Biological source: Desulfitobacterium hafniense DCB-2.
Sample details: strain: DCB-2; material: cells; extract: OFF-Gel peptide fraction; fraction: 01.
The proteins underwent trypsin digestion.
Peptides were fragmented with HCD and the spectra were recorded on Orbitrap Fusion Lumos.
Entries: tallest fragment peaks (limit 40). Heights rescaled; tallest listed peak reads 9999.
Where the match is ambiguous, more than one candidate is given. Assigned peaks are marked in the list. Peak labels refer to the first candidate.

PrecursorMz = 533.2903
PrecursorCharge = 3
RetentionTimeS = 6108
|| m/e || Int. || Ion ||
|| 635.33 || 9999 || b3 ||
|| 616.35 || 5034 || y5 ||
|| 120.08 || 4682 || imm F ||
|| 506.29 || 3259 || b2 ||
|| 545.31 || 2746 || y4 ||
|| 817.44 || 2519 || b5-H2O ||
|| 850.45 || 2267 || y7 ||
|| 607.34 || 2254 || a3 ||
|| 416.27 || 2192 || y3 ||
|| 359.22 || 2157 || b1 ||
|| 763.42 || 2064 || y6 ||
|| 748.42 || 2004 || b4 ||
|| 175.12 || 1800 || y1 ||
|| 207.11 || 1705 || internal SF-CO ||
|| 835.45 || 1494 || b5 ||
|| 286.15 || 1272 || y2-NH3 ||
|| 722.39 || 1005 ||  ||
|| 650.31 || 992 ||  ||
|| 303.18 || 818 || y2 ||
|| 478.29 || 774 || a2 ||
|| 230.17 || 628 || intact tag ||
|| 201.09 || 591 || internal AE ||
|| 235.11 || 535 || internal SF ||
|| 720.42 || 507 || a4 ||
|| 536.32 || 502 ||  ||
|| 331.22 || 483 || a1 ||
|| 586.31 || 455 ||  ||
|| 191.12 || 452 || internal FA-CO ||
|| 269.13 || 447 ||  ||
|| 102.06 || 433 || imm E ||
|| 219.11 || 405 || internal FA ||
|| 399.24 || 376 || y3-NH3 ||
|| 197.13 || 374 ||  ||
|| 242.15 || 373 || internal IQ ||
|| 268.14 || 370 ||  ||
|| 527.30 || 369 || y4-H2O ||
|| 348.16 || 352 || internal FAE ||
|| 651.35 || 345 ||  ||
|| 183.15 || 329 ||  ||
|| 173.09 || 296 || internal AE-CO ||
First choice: [TMT6plex]-EFEISFAEIQR
ID confidence: 0.99
Elemental formula: C70[13C]4H113N16[15N]O22; Calculated monoisotopic mass: 1596.8351 Da; Precursor mass error: +8.8 ppm; Share of listed intensity explained: 92%; Bond coverage: 10 of 10; Source protein: Uncharacterized protein (Dhaf_2990, B8FYU0); Organism: Desulfitobacterium hafniense; Residues the ladder does not order: none